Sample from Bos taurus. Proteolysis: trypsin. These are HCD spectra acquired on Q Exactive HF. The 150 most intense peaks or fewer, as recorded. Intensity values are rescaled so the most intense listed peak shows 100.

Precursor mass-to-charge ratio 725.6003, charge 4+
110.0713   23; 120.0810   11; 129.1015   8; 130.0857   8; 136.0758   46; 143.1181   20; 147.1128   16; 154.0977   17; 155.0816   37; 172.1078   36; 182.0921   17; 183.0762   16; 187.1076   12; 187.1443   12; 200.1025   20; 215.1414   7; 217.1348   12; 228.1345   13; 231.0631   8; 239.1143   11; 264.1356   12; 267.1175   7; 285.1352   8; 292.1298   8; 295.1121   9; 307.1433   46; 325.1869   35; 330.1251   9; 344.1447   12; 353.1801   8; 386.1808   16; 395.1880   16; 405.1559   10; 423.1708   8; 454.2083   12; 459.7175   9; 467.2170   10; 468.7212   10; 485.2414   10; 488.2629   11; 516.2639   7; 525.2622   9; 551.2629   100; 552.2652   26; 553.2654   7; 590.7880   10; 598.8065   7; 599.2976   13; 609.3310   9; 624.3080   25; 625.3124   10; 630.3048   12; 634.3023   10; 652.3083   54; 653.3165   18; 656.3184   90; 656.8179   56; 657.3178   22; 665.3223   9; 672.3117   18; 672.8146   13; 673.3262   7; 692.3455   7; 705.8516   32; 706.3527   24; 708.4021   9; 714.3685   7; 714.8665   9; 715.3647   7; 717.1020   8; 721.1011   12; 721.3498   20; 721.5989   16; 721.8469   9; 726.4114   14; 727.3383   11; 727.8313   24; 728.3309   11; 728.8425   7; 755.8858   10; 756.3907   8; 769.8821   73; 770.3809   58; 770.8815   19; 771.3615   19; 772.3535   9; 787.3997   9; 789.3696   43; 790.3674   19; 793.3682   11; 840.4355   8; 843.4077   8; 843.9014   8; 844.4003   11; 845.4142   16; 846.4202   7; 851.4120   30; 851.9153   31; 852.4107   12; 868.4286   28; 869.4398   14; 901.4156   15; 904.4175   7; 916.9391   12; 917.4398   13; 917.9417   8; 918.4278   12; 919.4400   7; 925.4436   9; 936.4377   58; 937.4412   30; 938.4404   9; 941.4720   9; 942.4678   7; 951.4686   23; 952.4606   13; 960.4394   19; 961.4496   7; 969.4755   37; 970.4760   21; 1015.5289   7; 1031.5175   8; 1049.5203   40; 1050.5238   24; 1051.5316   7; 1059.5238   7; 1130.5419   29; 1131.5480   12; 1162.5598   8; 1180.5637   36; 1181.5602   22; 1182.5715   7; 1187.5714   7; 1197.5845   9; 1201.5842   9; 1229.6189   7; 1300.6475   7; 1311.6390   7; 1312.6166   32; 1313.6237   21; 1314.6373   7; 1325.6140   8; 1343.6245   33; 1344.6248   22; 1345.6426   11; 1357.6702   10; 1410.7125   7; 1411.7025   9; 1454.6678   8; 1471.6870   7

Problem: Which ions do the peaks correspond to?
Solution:
- 147.1128: y1
- 307.1433: y2
- 454.2083: y3
- 551.2629: y4
- 652.3083: y5
- 789.3696: y6
- 395.1880: y6^2+
- 936.4377: y7
- 468.7212: y7^2+
- 1049.5203: y8
- 525.2622: y8^2+
- 1180.5637: y9
- 590.7880: y9^2+
- 1343.6245: y10
- 672.3117: y10^2+
- 1471.6870: y11
- 721.3498: y17^3+
- 200.1025: b2
- 485.2414: b5
- 665.3223: b12^2+
- 714.8665: b13^2+
- 918.4278: b23^3+
- 129.1015: y1-18
- 130.0857: y1-17
- 634.3023: y5-18
- 771.3615: y6-18
- 772.3535: y6-17
- 386.1808: y6-18^2+
- 459.7175: y7-18^2+
- 1031.5175: y8-18
- 516.2639: y8-18^2+
- 1162.5598: y9-18
- 1325.6140: y10-18
- 1454.6678: y11-17
- 727.3383: y11-18^2+
- 727.8313: y11-17^2+
- 182.0921: b2-18
- 183.0762: b2-17
- 239.1143: b3-18
- 353.1801: b4-17
- 467.2170: b5-18
- 624.3080: b6-17
- 868.4286: b8-17
- 969.4755: b9-17
- 1197.5845: b11-17
- 598.8065: b11-18^2+
- 599.2976: b11-17^2+
- 1311.6390: b12-18
- 1312.6166: b12-17
- 656.3184: b12-18^2+
- 1410.7125: b13-18
- 1411.7025: b13-17
- 705.8516: b13-18^2+
- 769.8821: b14-18^2+
- 851.4120: b15-18^2+
- 916.9391: b16-18^2+
- 172.1078: a2
- 721.1011: precursor-18^4+
- 228.1345: internal VQ
- 264.1356: internal QY-28
- 267.1175: internal YM-28
- 285.1352: internal FH
- 292.1298: internal QY
- 295.1121: internal YM
- 344.1447: internal LDD
- 405.1559: internal PFC[Carbamidomethyl]
- 423.1708: internal QYM
- 110.0713: imm(H)
- 120.0810: imm(F)
- 136.0758: imm(Y)
- 552.2652: y4 13C
- 553.2654: y4 13C2
- 625.3124: b6-17 13C
- 653.3165: y5 13C
- 656.8179: b12-18^2+ 13C
- 657.3178: b12-18^2+ 13C2
- 672.8146: y10^2+ 13C
- 706.3527: b13-18^2+ 13C
- 715.3647: b13^2+ 13C
- 728.3309: y11-17^2+ 13C
- 770.3809: b14-18^2+ 13C
- 770.8815: b14-18^2+ 13C2
- 790.3674: y6 13C
- 851.9153: b15-18^2+ 13C
- 852.4107: b15-18^2+ 13C2
- 869.4398: b8-17 13C
- 917.4398: b16-18^2+ 13C
- 917.9417: b16-18^2+ 13C2
- 937.4412: y7 13C
- 938.4404: y7 13C2
- 970.4760: b9-17 13C
- 1050.5238: y8 13C
- 1051.5316: y8 13C2
- 1181.5602: y9 13C
- 1182.5715: y9 13C2
- 1313.6237: b12-17 13C
- 1314.6373: b12-17 13C2
- 1344.6248: y10 13C

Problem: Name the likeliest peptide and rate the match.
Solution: QAGIDRPFTLDDVQYMIFHTPFC[Carbamidomethyl]K
How sure: firm, 99%

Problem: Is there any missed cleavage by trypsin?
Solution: No missed sites.

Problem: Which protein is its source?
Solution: Hydroxymethylglutaryl-CoA synthase, mitochondrial (HMGCS2, Q2KIE6), residues 283 to 306.

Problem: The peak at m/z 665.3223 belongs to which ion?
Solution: Peak m/z 665.3223 -> b12^2+: the first 12 residues (QAGIDRPFTLDD), charge 2+.

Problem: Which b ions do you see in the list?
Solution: b2, b5, b12, b13 and b23.